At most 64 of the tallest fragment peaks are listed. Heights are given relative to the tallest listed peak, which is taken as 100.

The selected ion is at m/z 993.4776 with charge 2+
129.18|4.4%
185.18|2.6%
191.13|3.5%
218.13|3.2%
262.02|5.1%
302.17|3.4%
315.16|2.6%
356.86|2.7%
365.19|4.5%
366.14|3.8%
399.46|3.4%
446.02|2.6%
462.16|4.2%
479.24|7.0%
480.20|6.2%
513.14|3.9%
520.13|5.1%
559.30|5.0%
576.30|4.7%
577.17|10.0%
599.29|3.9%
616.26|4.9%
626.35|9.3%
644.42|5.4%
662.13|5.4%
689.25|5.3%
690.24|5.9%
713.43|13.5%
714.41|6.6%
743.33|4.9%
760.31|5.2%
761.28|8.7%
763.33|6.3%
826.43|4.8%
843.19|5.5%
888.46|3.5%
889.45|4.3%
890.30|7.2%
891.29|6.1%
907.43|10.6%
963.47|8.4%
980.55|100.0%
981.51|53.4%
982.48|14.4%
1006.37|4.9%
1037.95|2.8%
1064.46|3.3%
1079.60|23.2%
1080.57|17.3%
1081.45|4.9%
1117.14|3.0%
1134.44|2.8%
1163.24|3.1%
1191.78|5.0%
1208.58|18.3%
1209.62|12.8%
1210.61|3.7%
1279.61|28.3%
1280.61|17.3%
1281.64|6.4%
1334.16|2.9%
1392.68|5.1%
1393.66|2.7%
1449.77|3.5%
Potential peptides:
#1 SMM[+15.9949]NGGLAEVPGLSFNFAK [65%]
#2 SM[+15.9949]MNGGLAEVPGLSFNFAK [35%]
Observed mass: 1984.941 Da
Peak identities, assuming the first:
- y1-H2O, 129.18
- a2, 191.13
- y2, 218.13
- y3, 365.19
- b3, 366.14
- y4, 479.24
- b4, 480.20
- b5-NH3, 520.13
- b6-H2O, 576.30
- b6-NH3, 577.17
- y5, 626.35
- b7-H2O, 689.25
- b7-NH3, 690.24
- y6, 713.43
- y6 13C, 714.41
- b8-H2O, 760.31
- b8-NH3, 761.28
- y7, 826.43
- b9-H2O, 889.45
- b9-NH3, 890.30
- b9, 907.43
- y9-NH3, 963.47
- y9, 980.55
- y9 13C, 981.51
- b10, 1006.37
- y10, 1079.60
- y10 13C, 1080.57
- y11, 1208.58
- y11 13C, 1209.62
- y12, 1279.61
- y12 13C, 1280.61
- y13, 1392.68
- y13 13C, 1393.66
- y14, 1449.77

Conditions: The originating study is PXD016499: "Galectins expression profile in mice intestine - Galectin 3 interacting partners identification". Taxonomy: Mus musculus. Conditions of this sample: strain: C57BL/6; material: jejunum enterocytes. Enzyme: trypsin. Fragmentation by HCD. Fragment m/z values are accurate only to about 0.5.